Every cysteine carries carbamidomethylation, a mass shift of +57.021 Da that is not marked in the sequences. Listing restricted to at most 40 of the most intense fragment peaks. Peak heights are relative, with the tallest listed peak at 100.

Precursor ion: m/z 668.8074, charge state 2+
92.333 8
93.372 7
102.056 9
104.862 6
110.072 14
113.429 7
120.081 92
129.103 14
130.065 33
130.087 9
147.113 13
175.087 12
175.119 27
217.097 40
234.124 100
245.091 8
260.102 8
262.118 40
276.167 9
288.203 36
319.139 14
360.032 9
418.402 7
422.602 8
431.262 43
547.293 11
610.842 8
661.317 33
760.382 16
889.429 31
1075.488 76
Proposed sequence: NFGEEVDDGNLK - firm
PTMs: none | Calculated mass: 1335.5943 Da | Mass error: +4.5 ppm | Backbone bonds with an ion: 7 of 11 | Precursor neutral mass: 1335.600 Da
Peak assignments: 234.124: a2, 120.081: immonium F, 1075.488: y10, 431.262: y4, 262.118: b2, 661.317: y6, 889.429: y8, 760.382: y7, 319.139: b3, 129.103: y1-H2O, 147.113: y1, 102.056: immonium E, 130.087: y1-NH3, 245.091: b2-NH3

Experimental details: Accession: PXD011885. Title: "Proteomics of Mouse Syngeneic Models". The sample was taken from Mus musculus. Sample conditions: strain: A20; tumor type: B cell lymphoma; extract: membrane-enriched fraction. The protease used was trypsin. Which instrument and fragmentation? Q Exactive and HCD.